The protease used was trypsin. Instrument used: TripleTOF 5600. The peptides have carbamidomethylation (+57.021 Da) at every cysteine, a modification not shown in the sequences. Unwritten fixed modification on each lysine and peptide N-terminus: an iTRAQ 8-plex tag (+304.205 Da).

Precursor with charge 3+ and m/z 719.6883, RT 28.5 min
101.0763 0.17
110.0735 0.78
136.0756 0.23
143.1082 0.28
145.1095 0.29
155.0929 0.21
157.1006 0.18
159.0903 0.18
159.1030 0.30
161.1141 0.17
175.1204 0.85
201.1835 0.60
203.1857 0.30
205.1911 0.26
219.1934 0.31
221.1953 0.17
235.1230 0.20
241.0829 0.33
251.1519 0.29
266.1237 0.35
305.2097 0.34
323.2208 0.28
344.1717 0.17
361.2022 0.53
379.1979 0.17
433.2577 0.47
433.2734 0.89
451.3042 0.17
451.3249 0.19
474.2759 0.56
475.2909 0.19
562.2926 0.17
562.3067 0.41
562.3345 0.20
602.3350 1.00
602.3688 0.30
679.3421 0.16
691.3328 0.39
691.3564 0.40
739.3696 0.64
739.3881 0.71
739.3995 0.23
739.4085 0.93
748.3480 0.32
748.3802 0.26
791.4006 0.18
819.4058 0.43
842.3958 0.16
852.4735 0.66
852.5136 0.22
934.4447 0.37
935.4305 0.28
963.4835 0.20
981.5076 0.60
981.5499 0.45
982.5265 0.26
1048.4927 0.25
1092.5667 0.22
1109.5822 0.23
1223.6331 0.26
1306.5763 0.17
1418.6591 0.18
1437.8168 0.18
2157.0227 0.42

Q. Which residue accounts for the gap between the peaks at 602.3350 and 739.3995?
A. Here the gap is 137.0645, a match for histidine (H) with its residue mass of 137.0589.

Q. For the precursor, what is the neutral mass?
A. Taking the proton mass 1.00728 off the m/z and then multiplying by 3 gives 2156.043 Da.

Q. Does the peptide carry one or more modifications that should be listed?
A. The answer is no.

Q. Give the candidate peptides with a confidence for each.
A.
* QEEGADNQELHQLWR (0.99)

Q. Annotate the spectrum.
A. Imm-H = 110.0735, Imm-W = 159.0903, y1 = 175.1204, int LH = 251.1519, int HQ = 266.1237, whole tag = 305.2097, y2-NH3 = 344.1717, y2 = 361.2022, b1 = 433.2734, y3 = 474.2759, b2 = 562.3067, y4 = 602.3350, b3 = 691.3564, y5 = 739.3995, b4 = 748.3802, b5 = 819.4058, b12^2 = 842.3958, y6 = 852.4735, b6 = 934.4447, y7 = 981.5076, b7 = 1048.4927, y8-NH3 = 1092.5667, y8 = 1109.5822, y9 = 1223.6331, b10 = 1418.6591

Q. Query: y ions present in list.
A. y1, y2, y3, y4, y5, y6, y7, y8 and y9.